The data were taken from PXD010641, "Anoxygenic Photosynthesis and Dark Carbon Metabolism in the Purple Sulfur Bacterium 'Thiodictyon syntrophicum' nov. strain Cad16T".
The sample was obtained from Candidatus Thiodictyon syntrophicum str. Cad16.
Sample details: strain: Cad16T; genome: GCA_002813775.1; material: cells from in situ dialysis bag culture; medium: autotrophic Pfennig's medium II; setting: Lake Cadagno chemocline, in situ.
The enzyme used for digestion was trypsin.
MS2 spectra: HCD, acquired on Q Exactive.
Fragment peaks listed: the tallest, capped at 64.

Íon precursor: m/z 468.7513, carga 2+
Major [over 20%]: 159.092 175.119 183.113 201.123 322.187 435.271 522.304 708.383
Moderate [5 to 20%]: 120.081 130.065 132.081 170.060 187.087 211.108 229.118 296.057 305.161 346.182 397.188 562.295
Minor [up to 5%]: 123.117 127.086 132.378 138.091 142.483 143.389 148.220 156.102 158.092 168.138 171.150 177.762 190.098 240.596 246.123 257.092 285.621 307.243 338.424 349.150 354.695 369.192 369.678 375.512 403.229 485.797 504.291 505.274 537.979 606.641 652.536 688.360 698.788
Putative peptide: EVWSLFR - confident
Formula: C45H65N11O11
Share of listed intensity explained: 72%
Source protein: Isochorismatase (THSYN_24295, A0A2K8UE59)
Neutral mass: 935.488 Da
Ion assignments: 175.119 y1; 322.187 y2; 435.271 y3; 522.304 y4; 708.383 y5; 354.695 y5++; 229.118 b2; 158.092 y1-NH3; 305.161 y2-NH3; 504.291 y4-H2O; 505.274 y4-NH3; 346.182 y5-NH3++; 211.108 b2-H2O; 397.188 b3-H2O; 201.123 a2; 120.081 imm(F); 159.092 imm(W)